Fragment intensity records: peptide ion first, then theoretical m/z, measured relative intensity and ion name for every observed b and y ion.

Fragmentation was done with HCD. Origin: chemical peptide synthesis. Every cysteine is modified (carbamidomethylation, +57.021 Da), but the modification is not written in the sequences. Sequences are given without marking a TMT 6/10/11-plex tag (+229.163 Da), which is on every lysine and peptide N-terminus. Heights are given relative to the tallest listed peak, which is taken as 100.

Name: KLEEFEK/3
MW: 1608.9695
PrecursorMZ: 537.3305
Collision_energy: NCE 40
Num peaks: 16
294.218 30 b1²⁺
350.760 15 b2²⁺
376.276 100 y1
415.281 59 b3²⁺
479.802 52 b4²⁺
505.318 57 y2
553.337 20 b5²⁺
587.428 19 b1
617.858 24 b6²⁺
652.387 42 y3
781.429 33 y4
829.555 8 b3
910.472 20 y5
958.597 16 b4
1023.556 30 y6
1234.708 11 b6

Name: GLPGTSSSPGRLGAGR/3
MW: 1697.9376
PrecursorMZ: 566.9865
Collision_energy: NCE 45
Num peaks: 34
175.119 31 y1
232.140 5 y2
287.192 65 b1
303.178 4 y3
360.199 20 y4
392.233 13 y8²⁺
400.276 100 b2
435.749 4 y9²⁺
473.283 24 y5
479.265 4 y10²⁺
497.328 3 b3
522.781 4 y11²⁺
554.350 42 b4
573.305 3 y12²⁺
601.815 6 y13²⁺
613.838 2 b11²⁺
650.342 39 y14²⁺
655.398 18 b5
670.380 7 b12²⁺
686.406 1 y7
698.891 1 b13²⁺
706.884 3 y15²⁺
742.430 10 b6
762.920 3 b15²⁺
783.458 4 y8
829.462 5 b7
870.490 3 y9
916.494 5 b8
957.522 1 y10
1044.554 1 y11
1070.568 1 b10
1145.602 2 y12
1202.624 2 y13
1299.676 2 y14

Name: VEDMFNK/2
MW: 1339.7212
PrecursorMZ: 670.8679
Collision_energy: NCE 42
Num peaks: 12
329.239 43 b1
376.276 37 y1
458.281 27 b2
490.319 26 y2
573.308 100 b3
637.387 16 y3
704.349 23 b4
768.428 21 y4
851.417 11 b5
883.455 6 y5
965.460 6 b6
1012.497 9 y6

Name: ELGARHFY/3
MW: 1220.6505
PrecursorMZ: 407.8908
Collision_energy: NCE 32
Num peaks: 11
182.081 38 y1
329.150 8 y2
359.213 30 b1
378.732 100 b5²⁺
447.261 63 b6²⁺
472.297 11 b2
520.796 10 b7²⁺
529.318 12 b3
600.355 14 b4
750.368 8 y6
756.457 30 b5

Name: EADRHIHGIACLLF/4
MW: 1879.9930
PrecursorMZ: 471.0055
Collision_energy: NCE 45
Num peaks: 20
166.086 46 y1
279.170 2 y2
351.193 12 b4²⁺
359.213 6 b1
363.531 15 b7³⁺
382.539 22 b8³⁺
419.722 26 b5²⁺
430.250 2 b2
476.264 28 b6²⁺
522.289 4 y9²⁺
544.794 28 b7²⁺
545.277 32 b3
573.304 100 b8²⁺
629.846 24 b9²⁺
665.365 10 b10²⁺
701.378 10 b4
793.428 4 y7
838.437 5 b5
951.521 4 b6
1145.601 2 b8

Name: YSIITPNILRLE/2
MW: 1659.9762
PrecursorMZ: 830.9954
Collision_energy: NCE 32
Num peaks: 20
148.060 1 y1
261.145 8 y2
393.234 65 b1
417.246 6 y3
480.266 56 b2
530.330 9 y4
593.350 65 b3
643.414 5 y5
700.927 100 b10²⁺
706.434 64 b4
757.457 40 y6
807.481 89 b5
854.509 51 y7
955.557 39 y8
1018.577 25 b7
1068.641 43 y9
1131.661 11 b8
1181.725 20 y10
1244.745 5 b9
1268.757 57 y11

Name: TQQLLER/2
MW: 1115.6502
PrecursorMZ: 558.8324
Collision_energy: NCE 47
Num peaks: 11
175.119 100 y1
304.162 13 y2
331.218 25 b1
417.246 8 y3
459.276 48 b2
530.330 8 y4
587.335 85 b3
658.388 6 y5
700.419 26 b4
786.447 5 y6
813.503 4 b5

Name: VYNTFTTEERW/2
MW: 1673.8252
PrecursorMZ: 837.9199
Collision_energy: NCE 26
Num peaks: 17
329.239 67 b1
361.198 25 y2
490.241 83 y3
492.302 25 b2
606.345 17 b3
707.393 25 b4
735.875 92 b10²⁺
821.379 17 y6
854.461 33 b5
955.509 25 b6
968.447 17 y7
1056.556 17 b7
1069.495 17 y8
1183.538 25 y9
1185.599 75 b8
1314.641 33 b9
1346.601 100 y10

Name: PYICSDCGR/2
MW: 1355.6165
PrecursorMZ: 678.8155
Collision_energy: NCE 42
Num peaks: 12
175.119 75 y1
232.140 19 y2
392.171 100 y3
490.286 35 b2
507.198 4 y4
594.230 5 y5
603.370 22 b3
754.261 9 y6
763.401 9 b4
867.345 10 y7
965.460 20 b6
1030.408 5 y8

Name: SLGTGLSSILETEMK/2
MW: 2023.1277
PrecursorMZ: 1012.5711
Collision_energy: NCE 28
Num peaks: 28
317.202 53 b1
376.276 85 y1
430.286 79 b2
487.308 39 b3
507.316 100 y2
588.355 55 b4
636.359 37 y3
645.377 37 b5
737.406 82 y4
758.461 79 b6
845.493 44 b7
854.474 8 y14²⁺
866.449 52 y5
932.525 32 b8
979.533 89 y6
1045.609 53 b9
1092.617 26 y7
1158.693 32 b10
1179.649 39 y8
1266.681 53 y9
1287.736 45 b11
1379.765 10 y10
1388.783 11 b12
1436.787 26 y11
1517.826 29 b13
1537.834 11 y12
1594.856 31 y13
1707.940 15 y14

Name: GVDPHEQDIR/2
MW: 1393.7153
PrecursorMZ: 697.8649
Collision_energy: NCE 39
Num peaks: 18
175.119 15 y1
287.192 8 b1
288.203 81 y2
368.203 3 b5²⁺
386.260 7 b2
432.724 2 b6²⁺
501.287 100 b3
531.289 6 y4
554.267 5 b8²⁺
554.773 4 y9²⁺
598.340 4 b4
660.331 2 y5
735.399 4 b5
864.441 4 b6
894.443 70 y7
992.500 2 b7
1107.527 15 b8
1108.538 7 y9

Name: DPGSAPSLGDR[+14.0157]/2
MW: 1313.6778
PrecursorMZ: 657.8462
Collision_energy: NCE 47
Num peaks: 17
189.135 96 y1
304.162 4 y2
345.197 100 b1
361.183 5 y3
442.250 4 b2
474.267 7 y4
499.271 11 b3
561.299 4 y5
586.303 31 b4
657.341 29 b5
658.352 18 y6
729.389 6 y7
816.421 4 y8
841.425 6 b7
873.442 6 y9
970.495 59 y10
1126.558 1 b10

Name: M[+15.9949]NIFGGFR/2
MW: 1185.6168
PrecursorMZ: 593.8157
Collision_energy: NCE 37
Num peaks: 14
175.119 100 y1
322.187 5 y2
377.206 8 b1
379.209 6 y3
436.230 17 y4
491.249 15 b2
583.299 29 y5
604.333 15 b3
696.383 17 y6
751.401 7 b4
808.422 8 b5
810.426 57 y7
865.444 19 b6
1012.512 2 b7